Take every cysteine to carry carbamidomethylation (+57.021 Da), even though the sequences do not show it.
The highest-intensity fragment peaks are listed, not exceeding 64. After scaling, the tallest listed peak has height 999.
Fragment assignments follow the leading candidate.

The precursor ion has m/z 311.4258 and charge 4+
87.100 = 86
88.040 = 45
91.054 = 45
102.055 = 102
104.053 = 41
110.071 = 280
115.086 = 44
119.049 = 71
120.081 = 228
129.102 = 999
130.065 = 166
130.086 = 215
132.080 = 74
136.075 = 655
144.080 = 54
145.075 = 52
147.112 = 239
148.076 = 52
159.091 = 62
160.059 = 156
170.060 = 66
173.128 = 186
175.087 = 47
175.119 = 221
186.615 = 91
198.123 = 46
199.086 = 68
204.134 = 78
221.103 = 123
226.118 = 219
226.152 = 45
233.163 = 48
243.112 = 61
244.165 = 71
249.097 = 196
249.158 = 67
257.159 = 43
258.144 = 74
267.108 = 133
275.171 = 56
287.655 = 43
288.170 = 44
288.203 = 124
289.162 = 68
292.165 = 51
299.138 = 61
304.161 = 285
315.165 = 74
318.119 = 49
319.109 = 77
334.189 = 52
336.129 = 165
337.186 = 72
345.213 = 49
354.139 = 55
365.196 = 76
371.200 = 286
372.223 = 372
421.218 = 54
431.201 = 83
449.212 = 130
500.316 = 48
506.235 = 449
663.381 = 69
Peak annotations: 102.055 is immonium E, 110.071 is immonium H, 129.102 is y1-H2O, 130.086 is y1-NH3, 136.075 is immonium Y, 147.112 is y1, 186.615 is y3^2+, 257.159 is y2-H2O, 258.144 is y2-NH3, 275.171 is y2, 334.189 is y8^3+, 336.129 is EHS-H2O internal, 354.139 is EHS internal, 372.223 is y3, 449.212 is b4-H2O, 500.316 is y4, 663.381 is y5
Match: LEHSLYKPQK 99%
Modifications: none
Precursor error: -2.2 ppm
Intensity explained: 43%
Cleavages seen: 6 of 9
Protein: BRCA1-A complex subunit Abraxas 1 (ABRAXAS1, Q6UWZ7)
Protein's organism: Homo sapiens

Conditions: Source species: Homo sapiens. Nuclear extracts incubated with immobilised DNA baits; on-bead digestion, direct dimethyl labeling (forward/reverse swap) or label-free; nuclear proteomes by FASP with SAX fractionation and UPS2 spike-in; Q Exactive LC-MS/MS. For digestion, trypsin was used. MS/MS fragmentation: HCD.